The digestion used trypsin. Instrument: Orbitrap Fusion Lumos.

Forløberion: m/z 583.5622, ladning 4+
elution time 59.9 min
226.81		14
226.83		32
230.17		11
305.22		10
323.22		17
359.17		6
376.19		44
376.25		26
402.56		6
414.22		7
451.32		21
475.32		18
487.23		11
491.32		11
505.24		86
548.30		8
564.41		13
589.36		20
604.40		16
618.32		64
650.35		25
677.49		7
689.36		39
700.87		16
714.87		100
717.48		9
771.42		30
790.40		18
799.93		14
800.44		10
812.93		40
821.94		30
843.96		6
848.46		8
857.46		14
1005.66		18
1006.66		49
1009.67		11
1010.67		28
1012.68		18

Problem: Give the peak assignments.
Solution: 305.22 cleaved tag; 359.17 y3-NH3; 376.19 y3; 376.25 b1; 475.32 b2; 487.23 y4-H2O; 505.24 y4; 589.36 b3; 618.32 y5; 650.35 b9 2+; 689.36 y6; 714.87 b10 2+; 771.42 b11 2+; 790.40 y7; 812.93 b12-H2O 2+; 821.94 b12 2+; 848.46 b13-H2O 2+; 857.46 b13 2+

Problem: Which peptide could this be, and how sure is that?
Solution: [TMTpro]-AVNPNIRDDELTAIESNR (confidence 99%)

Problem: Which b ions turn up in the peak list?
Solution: b1, b2, b3, b9, b10, b11, b12 and b13.